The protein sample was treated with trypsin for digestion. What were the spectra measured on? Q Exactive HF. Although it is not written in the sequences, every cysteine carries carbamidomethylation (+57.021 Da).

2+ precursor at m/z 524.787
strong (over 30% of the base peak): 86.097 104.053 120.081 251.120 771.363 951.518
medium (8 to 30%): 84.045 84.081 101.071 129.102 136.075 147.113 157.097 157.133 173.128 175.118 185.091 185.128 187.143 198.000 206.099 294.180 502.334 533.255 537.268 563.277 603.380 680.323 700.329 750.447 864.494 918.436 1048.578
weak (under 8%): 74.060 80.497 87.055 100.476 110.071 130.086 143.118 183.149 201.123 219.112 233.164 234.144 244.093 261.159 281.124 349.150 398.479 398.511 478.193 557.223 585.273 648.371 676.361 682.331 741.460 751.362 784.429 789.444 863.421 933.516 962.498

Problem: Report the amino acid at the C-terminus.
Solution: Lysine (K).

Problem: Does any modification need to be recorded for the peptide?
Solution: Negative.

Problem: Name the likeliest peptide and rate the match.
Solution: IAIAFPSDSK (confidence 0.99)

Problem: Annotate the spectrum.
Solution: 84.081 (immonium K-NH3) | 86.097 (immonium L/I) | 120.081 (immonium F) | 129.102 (y1-H2O) | 130.086 (y1-NH3) | 147.113 (y1) | 157.133 (a2) | 185.128 (b2) | 234.144 (y2) | 533.255 (y5) | 680.323 (y6) | 751.362 (y7)
Likely also present: MFAYNEFK, 2+, precursor 525.24. Ions: 294.180 (y2) | 537.268 (y4) | 700.329 (y5) | 771.363 (y6) | 918.436 (y7)